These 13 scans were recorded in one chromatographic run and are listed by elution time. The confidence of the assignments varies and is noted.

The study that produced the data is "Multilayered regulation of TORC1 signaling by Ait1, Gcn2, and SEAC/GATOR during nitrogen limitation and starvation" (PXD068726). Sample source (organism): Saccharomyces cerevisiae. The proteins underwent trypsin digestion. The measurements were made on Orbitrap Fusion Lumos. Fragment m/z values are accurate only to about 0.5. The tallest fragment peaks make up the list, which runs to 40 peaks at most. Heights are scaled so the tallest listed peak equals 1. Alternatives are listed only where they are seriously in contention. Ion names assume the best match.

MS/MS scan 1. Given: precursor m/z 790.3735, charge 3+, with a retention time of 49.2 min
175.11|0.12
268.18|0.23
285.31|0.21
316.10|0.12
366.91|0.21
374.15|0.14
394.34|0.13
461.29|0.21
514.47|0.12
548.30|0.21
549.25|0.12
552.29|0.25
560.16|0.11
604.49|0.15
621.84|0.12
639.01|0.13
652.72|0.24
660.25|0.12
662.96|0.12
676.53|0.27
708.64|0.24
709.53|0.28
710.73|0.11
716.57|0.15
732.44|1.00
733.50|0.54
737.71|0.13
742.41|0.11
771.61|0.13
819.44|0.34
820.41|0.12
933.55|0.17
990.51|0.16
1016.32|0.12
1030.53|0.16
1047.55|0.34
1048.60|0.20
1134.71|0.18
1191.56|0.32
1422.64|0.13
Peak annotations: 175.11 is y1, 461.29 is y5, 548.30 is y6, 732.44 is y8, 366.91 is y8^2, 819.44 is y9, 933.55 is y10, 990.51 is y11, 1047.55 is y12, 1191.56 is y14, 1422.64 is y17, 285.31 is b2, 708.64 is b23^3, 1030.53 is y12-17, 268.18 is b2-17, 552.29 is b5-98, 374.15 is y4 or b6^2, 733.50 is y8 isotope, 820.41 is y9 isotope, 1048.60 is y12 isotope
Sequences that fit:
1. KRPTS(ph)PSISGSGSGGNSPSSSAGAR [0.65]
2. KRPT(ph)SPSISGSGSGGNSPSSSAGAR [0.10]
3. KRPTSPS(ph)ISGSGSGGNSPSSSAGAR [0.05]
4. KRPTSPSISGS(ph)GSGGNSPSSSAGAR [0.05]
Positional isomers that this scan does not fully resolve.

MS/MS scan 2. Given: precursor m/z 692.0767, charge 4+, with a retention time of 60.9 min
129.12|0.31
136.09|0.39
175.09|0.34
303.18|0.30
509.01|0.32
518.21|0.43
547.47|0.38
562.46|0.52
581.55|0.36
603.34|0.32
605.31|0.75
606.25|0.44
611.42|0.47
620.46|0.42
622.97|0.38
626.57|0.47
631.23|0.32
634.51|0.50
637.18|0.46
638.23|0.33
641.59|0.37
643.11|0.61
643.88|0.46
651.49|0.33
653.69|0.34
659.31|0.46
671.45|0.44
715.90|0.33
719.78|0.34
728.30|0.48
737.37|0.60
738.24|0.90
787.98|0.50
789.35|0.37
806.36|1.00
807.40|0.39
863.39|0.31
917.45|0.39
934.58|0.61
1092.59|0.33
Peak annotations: 175.09 is y1, 303.18 is y2, 518.21 is y4, 605.31 is y5, 806.36 is y7, 934.58 is y8, 1092.59 is y10, 737.37 is b13^2, 611.42 is b17^3, 631.23 is b12-98^2, 807.40 is y7 isotope
Sequences that fit:
1. TTHT(ph)PNRSSPLSNVTSAQNSSSQQR [0.45]
2. TTHTPNRSS(ph)PLSNVTSAQNSSSQQR [0.25]
3. T(ph)THTPNRSSPLSNVTSAQNSSSQQR [0.15]
4. TT(ph)HTPNRSSPLSNVTSAQNSSSQQR [0.05]
Positional isomers that this scan does not fully resolve.

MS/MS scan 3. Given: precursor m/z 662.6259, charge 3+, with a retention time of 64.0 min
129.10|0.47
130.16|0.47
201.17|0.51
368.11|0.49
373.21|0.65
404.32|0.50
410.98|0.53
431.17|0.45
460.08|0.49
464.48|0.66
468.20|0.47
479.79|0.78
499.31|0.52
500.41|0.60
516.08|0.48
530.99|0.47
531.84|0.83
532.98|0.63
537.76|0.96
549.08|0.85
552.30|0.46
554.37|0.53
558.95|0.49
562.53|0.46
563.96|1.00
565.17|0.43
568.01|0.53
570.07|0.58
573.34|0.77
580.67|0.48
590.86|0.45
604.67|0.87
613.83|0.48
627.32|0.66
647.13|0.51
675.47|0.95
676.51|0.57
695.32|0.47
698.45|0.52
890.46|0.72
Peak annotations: 373.21 is y3, 460.08 is y4, 675.47 is y6, 890.46 is y8, 531.84 is y10^2, 695.32 is y13^2, 549.08 is b10^2, 129.10 is y1-18, 627.32 is b6-98, 464.48 is b9-98^2
Sequences that fit:
1. S(ph)NSDLQAQTASQSQSPEK [0.80]
2. SNS(ph)DLQAQTASQSQSPEK [0.10]
3. none of these [0.10]
Positional isomers that this scan does not fully resolve.

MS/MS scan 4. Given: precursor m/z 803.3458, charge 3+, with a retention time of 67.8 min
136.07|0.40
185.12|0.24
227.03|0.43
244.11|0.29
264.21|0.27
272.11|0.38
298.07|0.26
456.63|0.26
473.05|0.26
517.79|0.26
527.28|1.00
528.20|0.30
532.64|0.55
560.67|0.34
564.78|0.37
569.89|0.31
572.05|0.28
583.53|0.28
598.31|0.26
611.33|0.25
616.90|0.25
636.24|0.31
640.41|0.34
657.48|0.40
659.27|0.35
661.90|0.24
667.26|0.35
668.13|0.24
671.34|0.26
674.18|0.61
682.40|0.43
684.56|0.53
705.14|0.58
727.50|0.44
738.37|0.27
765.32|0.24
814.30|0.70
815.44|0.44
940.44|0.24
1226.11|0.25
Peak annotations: 272.11 is y2, 527.28 is y5, 264.21 is y5^2, 640.41 is y6, 727.50 is y7, 814.30 is y8, 583.53 is b11^2, 705.14 is y14-98^2, 185.12 is b2-18, 528.20 is y5 isotope, 815.44 is y8 isotope
Sequences that fit:
1. SDESAHTSSS(ph)PEANNSSLPASPR [0.50]
2. SDESAHTSS(ph)SPEANNSSLPASPR [0.15]
3. S(ph)DESAHTSSSPEANNSSLPASPR [0.10]
4. none of these [0.25]
Positional isomers that this scan does not fully resolve.

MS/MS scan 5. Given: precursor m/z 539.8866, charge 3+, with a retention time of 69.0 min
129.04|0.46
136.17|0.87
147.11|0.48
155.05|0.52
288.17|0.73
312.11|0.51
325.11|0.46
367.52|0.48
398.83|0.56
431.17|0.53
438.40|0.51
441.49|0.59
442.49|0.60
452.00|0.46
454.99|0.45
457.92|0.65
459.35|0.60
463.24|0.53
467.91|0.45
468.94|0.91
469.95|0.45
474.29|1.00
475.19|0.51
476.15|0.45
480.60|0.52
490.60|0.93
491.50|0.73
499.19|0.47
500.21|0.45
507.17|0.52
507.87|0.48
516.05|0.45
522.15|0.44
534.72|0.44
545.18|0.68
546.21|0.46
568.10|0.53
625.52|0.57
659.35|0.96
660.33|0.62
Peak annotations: 288.17 is y2, 545.18 is y4, 659.35 is y5, 398.83 is y6^2, 463.24 is y7^2, 507.17 is precursor-98^3
Sequences that fit:
1. SLS(ph)S(ph)TGEHNQELR [0.45]
2. S(ph)LSS(ph)TGEHNQELR [0.15]
3. SLS(ph)ST(ph)GEHNQELR [0.15]
4. S(ph)LS(ph)STGEHNQELR [0.10]
5. none of these [0.15]
Positional isomers that this scan does not fully resolve.

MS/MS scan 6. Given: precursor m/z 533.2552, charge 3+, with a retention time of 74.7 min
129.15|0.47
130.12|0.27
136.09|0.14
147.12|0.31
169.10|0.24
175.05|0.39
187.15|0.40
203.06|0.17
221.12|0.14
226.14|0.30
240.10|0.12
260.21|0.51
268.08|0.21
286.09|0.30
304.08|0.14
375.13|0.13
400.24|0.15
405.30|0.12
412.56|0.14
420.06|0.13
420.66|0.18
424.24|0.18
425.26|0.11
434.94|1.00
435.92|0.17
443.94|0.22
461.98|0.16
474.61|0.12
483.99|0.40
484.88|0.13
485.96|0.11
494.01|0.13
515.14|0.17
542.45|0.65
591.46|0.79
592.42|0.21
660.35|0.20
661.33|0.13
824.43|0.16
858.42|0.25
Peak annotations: 147.12 is y1, 260.21 is y2, 375.13 is y3, 660.35 is y6, 591.46 is y10^2, 203.06 is b2, 304.08 is b3, 129.15 is y1-18, 405.30 is y7-18^2, 858.42 is y8-98, 494.01 is y9-98^2, 286.09 is b3-18, 420.66 is b8-98^2, 175.05 is a2, 542.45 is y10-98^2 or y9^2
Sequences that fit:
1. DSTIPKES(ph)PSTDLK [0.95]
Modified residues: phosphorylation on S8; Chemical formula: C64H109N16O29P; Precursor error: +9.6 ppm; Backbone bonds with an ion: 7 of 13

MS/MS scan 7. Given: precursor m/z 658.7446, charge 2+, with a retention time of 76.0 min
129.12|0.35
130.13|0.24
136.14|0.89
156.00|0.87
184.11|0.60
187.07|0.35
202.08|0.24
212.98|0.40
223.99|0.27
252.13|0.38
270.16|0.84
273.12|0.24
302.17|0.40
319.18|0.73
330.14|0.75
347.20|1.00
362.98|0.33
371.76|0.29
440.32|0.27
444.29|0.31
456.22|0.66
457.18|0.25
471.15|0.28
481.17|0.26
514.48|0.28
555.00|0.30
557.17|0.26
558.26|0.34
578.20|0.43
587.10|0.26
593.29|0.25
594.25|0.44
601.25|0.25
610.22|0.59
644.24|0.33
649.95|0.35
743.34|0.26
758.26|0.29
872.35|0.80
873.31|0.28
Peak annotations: 156.00 is y1, 212.98 is y2, 270.16 is y3, 456.22 is y4, 557.17 is y5, 644.24 is y6, 758.26 is y7, 872.35 is y9, 252.13 is y3-18, 184.11 is b2-98, 347.20 is b3-98, 610.22 is precursor-98^2, 649.95 is precursor-18^2, 136.14 is imm. Y, 457.18 is y4 isotope, 873.31 is y9 isotope
Sequences that fit:
1. S(ph)NYGGNSTWGGH [0.90]
2. SNY(ph)GGNSTWGGH [0.05]
Positional isomers that this scan does not fully resolve.
Modified residues: phosphorylation on S1; Chemical formula: C52H70N17O22P; Precursor error: +9.7 ppm; Backbone bonds with an ion: 8 of 11

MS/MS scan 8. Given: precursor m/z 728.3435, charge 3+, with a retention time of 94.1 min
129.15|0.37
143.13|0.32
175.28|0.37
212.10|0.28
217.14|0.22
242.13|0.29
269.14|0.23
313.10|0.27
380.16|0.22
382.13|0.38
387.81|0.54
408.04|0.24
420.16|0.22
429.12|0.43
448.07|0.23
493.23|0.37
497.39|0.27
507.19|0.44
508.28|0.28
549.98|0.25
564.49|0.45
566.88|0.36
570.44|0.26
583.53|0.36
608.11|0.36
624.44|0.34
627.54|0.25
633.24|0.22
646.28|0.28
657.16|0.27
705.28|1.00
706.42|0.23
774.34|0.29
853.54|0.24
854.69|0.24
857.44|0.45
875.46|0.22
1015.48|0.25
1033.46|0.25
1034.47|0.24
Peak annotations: 175.28 is y1, 420.16 is y4, 507.19 is y5, 608.11 is y6, 705.28 is y7, 143.13 is b2, 774.34 is y8-98, 387.81 is y8-98^2, 875.46 is y9-98, 1033.46 is y11-98, 212.10 is b3-18, 570.44 is b12^2 or b6, 706.42 is y7 isotope
Sequences that fit:
1. AASEPNGLQLASATS(ph)PTSSSAR [0.95]
Modified residues: phosphorylation on S15; Chemical formula: C85H144N27O38P; Precursor error: +8.4 ppm; Backbone bonds with an ion: 6 of 21

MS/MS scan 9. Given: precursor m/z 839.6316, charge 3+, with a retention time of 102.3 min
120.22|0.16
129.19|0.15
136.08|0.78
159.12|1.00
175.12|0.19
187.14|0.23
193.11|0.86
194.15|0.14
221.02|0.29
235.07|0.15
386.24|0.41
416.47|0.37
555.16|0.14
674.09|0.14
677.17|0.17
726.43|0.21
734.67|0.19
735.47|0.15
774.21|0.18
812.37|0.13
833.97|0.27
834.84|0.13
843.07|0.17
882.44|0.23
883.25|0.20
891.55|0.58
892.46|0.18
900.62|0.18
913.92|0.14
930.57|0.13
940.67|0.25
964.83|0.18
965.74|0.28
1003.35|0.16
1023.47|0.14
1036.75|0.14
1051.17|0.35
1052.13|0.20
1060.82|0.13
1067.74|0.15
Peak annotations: 175.12 is y1, 386.24 is y3, 726.43 is y11^2, 891.55 is y14^2, 416.47 is y7-98^2, 843.07 is y14-98^2, 900.62 is y15-98^2, 833.97 is precursor-18^3, 120.22 is imm. F, 136.08 is imm. Y
Sequences that fit:
1. GY(ph)GDFDSEDEDYDYGRS(ph)PNR [0.50]
2. GYGDFDS(ph)EDEDYDYGRS(ph)PNR [0.35]
Positional isomers that this scan does not fully resolve.

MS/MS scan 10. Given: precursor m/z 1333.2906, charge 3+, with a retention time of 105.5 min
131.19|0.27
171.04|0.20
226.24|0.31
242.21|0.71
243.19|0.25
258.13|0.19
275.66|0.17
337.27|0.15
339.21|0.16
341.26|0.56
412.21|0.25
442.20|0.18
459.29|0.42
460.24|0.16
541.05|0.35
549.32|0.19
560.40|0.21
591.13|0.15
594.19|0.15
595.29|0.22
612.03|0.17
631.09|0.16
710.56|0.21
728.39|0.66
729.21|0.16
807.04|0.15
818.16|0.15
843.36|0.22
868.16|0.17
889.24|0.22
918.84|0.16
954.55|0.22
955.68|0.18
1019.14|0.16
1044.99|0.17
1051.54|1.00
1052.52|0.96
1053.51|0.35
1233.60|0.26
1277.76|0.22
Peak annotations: 459.29 is y4, 560.40 is y5, 728.39 is y7, 954.55 is y9, 1051.54 is y10, 591.13 is y11^2, 242.21 is b2, 341.26 is b3, 412.21 is b4, 258.13 is y2-17, 442.20 is y4-17, 1044.99 is b19-18^2, 1277.76 is y12 or b23^2, 460.24 is y4 isotope, 729.21 is y7 isotope
Sequences that fit:
1. IQVATTTYEDNVTPQTDDNFVSNS(ph)PEPPEPATPSKK [0.50]
2. IQVATTTYEDNVT(ph)PQTDDNFVSNSPEPPEPATPSKK [0.20]
3. IQVATTTYEDNVTPQTDDNFVS(ph)NSPEPPEPATPSKK [0.10]
4. none of these [0.20]
Positional isomers that this scan does not fully resolve.

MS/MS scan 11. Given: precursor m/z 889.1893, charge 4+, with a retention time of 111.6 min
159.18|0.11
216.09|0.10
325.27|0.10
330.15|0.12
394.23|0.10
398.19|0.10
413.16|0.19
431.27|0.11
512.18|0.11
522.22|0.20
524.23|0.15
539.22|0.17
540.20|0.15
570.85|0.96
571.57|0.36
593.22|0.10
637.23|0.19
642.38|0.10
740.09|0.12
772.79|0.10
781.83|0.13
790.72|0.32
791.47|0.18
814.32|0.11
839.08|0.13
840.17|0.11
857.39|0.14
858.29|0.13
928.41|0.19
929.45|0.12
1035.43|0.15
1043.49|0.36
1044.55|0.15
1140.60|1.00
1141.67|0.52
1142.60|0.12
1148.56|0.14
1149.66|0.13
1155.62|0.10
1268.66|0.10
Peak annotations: 431.27 is y3, 216.09 is y3^2, 1043.49 is y9, 522.22 is y9^2, 1140.60 is y10, 570.85 is y10^2, 1268.66 is y11, 330.15 is b3, 413.16 is y3-18, 642.38 is y5-18, 857.39 is y7-18, 928.41 is y8-18, 512.18 is b5-98, 593.22 is b5-17, 1148.56 is b11-98, 929.45 is y8-18 isotope, 1044.55 is y9 isotope, 1141.67 is y10 isotope
Sequences that fit:
1. NSQIS(ph)PPNSQIPINSQTLSQAQPPAQSQTQQR [0.70]
2. none of these [0.30]

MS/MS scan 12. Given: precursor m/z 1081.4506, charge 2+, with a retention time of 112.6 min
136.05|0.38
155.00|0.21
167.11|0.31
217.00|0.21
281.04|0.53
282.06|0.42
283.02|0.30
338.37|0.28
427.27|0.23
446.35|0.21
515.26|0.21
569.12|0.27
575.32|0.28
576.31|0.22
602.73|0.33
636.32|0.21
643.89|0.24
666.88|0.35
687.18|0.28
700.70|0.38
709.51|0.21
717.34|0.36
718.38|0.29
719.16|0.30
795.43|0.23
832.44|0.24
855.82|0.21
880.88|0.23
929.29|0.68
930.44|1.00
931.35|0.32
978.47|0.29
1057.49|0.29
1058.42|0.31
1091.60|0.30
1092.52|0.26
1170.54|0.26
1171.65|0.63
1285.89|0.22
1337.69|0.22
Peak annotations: 338.37 is y2, 717.34 is y5, 832.44 is y6, 929.29 is y7, 1057.49 is y8, 1170.54 is y9, 515.26 is b4, 136.05 is imm. Y
Sequences that fit:
1. SYS(ph)PNAYEIQPDYSEYR [0.45]
2. S(ph)YSPNAYEIQPDYSEYR [0.40]
3. SY(ph)SPNAYEIQPDYSEYR [0.10]
Positional isomers that this scan does not fully resolve.

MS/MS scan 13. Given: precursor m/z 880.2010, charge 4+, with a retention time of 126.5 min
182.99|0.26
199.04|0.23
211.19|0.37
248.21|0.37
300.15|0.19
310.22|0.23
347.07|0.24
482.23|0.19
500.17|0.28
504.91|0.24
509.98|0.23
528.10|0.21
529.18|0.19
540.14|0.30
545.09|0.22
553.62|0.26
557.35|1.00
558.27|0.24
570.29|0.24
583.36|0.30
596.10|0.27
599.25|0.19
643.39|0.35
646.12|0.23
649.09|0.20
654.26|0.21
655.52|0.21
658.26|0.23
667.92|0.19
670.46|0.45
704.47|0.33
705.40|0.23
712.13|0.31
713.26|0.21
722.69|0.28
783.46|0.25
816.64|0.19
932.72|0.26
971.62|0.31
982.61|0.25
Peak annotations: 248.21 is y2, 557.35 is y5, 670.46 is y6, 783.46 is y7, 971.62 is y9, 704.47 is b13^2, 654.26 is b6-98, 570.29 is b11-98^2, 655.52 is b13-98^2, 712.13 is b14-98^2, 558.27 is y5 isotope
Sequences that fit:
1. TSHKMS(ph)PTSSIIGIPEDGELSGNQSTILPIVTK [0.50]
2. TS(ph)HKMSPTSSIIGIPEDGELSGNQSTILPIVTK [0.10]
3. TSHKMSPTS(ph)SIIGIPEDGELSGNQSTILPIVTK [0.10]
4. TSHKMSPTSS(ph)IIGIPEDGELSGNQSTILPIVTK [0.10]
5. none of these [0.20]
Positional isomers that this scan does not fully resolve.